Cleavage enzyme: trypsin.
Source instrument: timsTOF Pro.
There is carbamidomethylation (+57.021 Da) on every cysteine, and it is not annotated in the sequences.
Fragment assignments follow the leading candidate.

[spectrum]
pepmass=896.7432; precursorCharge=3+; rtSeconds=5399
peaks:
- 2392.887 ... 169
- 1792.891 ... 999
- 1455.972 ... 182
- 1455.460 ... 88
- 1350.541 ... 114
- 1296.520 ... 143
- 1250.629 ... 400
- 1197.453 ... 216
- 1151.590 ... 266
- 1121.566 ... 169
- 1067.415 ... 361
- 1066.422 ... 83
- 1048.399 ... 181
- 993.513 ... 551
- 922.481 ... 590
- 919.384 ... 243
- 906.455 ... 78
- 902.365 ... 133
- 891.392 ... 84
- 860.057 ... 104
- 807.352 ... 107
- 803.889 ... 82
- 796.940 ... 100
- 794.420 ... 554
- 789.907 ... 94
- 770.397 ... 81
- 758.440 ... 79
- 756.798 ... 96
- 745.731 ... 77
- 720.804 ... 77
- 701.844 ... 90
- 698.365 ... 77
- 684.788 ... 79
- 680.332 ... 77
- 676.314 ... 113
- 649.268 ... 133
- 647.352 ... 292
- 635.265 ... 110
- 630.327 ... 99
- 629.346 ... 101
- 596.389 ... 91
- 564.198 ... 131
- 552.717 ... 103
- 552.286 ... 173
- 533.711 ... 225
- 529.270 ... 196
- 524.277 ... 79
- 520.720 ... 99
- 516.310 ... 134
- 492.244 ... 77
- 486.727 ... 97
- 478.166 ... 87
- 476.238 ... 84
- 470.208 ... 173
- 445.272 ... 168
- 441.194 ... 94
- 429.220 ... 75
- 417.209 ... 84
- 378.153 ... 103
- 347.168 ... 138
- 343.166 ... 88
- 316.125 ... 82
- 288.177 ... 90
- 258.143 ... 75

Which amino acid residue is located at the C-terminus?
K (lysine).

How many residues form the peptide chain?
24 residues long.

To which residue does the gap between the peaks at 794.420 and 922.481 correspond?
gap=128.061; residue=glutamine (Q); residue mass=128.059

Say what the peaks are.
y4: 445.272
y5 +A: 516.310
y6 +M: 647.352
y7 +F: 794.420
y8 +Q: 922.481
y9 +A: 993.513
y10 +Q: 1121.566
y11 +E: 1250.629
b5: 564.198
b8 +QNL: 919.384
b9 +M[+15.9949]: 1066.422
b10 +M: 1197.453
b11 +V: 1296.520
y6-NH3: 630.327
b8-NH3: 902.365
b9-H2O: 1048.399
b12-NH3: 1350.541
internal AQF: 347.168
internal M[+15.9949]MV: 378.153

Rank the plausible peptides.
1. TMEDSQNLM[+15.9949]MVAAEQAQFMANLAK (confidence 99%)